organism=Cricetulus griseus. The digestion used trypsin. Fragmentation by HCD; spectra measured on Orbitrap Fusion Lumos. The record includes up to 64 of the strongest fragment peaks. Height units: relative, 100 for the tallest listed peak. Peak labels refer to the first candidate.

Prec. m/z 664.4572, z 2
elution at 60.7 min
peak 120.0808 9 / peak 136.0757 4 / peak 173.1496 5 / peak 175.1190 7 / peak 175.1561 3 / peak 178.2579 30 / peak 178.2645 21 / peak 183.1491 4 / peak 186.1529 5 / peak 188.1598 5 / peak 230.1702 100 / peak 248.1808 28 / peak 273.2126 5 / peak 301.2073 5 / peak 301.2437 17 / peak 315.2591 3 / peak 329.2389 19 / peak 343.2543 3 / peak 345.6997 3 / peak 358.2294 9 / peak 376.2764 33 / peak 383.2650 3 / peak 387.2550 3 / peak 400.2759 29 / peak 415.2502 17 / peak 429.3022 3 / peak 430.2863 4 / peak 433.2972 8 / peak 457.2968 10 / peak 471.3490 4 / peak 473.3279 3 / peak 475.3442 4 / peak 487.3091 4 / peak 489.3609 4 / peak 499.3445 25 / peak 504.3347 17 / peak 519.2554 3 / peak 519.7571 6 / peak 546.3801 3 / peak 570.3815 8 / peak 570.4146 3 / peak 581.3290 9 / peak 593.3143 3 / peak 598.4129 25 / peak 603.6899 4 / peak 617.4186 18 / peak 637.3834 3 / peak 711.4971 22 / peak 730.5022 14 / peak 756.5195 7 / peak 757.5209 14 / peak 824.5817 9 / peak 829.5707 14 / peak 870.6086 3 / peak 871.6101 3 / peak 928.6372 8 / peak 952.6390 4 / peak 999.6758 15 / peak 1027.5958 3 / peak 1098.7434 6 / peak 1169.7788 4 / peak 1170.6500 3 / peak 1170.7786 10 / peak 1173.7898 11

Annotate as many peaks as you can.
230.17: whole tag
301.24: a1
329.24: b1
376.28: y1
383.27: internal AVVL
400.28: b2
471.35: a3
487.31: y2-NH3
499.34: b3
504.33: y2
570.41: a4
598.41: b4
617.42: y3
711.50: b5
730.50: y4
824.58: b6
829.57: y5
928.64: y6
952.64: b7
999.68: y7

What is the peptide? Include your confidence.
[TMT6plex]-VAVVLIQK[TMT6plex]
Match probability: 0.99

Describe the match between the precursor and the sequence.
The error is -0.5 ppm relative to the theoretical m/z of 664.4575.

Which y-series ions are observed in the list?
y1, y2, y3, y4, y5, y6 and y7.